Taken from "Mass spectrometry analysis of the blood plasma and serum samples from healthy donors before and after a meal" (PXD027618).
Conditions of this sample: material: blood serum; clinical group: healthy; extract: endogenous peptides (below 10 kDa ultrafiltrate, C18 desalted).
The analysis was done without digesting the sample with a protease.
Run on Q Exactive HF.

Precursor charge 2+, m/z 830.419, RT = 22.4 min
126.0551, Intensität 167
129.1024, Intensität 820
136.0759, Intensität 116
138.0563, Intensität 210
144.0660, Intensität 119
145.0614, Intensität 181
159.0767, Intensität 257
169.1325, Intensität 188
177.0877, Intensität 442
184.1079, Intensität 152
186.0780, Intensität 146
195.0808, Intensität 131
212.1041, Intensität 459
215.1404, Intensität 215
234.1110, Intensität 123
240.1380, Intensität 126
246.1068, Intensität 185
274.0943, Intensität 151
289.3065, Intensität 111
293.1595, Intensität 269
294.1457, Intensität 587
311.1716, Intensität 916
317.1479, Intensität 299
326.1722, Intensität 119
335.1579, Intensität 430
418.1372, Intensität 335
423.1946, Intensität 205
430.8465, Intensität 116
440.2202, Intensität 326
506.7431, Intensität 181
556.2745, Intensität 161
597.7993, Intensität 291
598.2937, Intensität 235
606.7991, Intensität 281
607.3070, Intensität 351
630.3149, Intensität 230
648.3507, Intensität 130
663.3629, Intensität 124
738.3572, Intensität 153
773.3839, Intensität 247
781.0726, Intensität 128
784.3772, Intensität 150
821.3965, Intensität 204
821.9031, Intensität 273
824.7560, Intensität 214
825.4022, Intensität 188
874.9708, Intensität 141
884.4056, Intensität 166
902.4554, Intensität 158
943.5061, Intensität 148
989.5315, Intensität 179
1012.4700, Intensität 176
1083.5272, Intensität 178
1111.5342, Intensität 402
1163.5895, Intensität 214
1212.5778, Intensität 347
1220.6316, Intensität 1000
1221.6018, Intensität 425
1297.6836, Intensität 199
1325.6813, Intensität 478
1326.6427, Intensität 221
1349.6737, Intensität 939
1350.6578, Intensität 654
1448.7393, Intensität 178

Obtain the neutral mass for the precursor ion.
1658.823 Da, found by subtracting 1.00728 from the m/z and multiplying the difference by 2.

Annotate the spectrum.
- int GS, 145.0614
- y(2)-H2O+, 159.0767
- y(2)+, 177.0877
- a(2)+, 184.1079
- b(2)+, 212.1041
- int TI, 215.1404
- y(3)+, 234.1110
- int TGS, 246.1068
- b(3)-H2O+, 293.1595
- b(3)-NH3+, 294.1457
- b(3)+, 311.1716
- y(4)-H2O+, 317.1479
- int PVE, 326.1722
- y(4)+, 335.1579
- b(4)-NH3+, 423.1946
- b(4)+, 440.2202
- b(10)++, 506.7431
- b(11)++, 556.2745
- b(12)-H2O++, 597.7993
- b(12)-NH3++, 598.2937
- b(12)++, 606.7991
- y(7)+, 648.3507
- y(16)++, 773.3839
- prec-NH3++, 821.9031
- b(9)+, 884.4056
- y(10)+, 989.5315
- b(10)+, 1012.4700
- b(11)+, 1111.5342
- y(12)+, 1163.5895
- b(12)+, 1212.5778
- y(13)+, 1220.6316
- a(13)+, 1297.6836
- b(13)+, 1325.6813
- y(14)+, 1349.6737
- y(15)+, 1448.7393

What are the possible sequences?
NPVEGSSGRQVTITGSA, 99%

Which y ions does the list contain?
y2, y3, y4, y7, y10, y12, y13, y14, y15 and y16.

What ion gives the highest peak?
The peak at m/z 1220.6316 is assigned to y(13)+, which represents the last 13 residues (GSSGRQVTITGSA), charge 1+.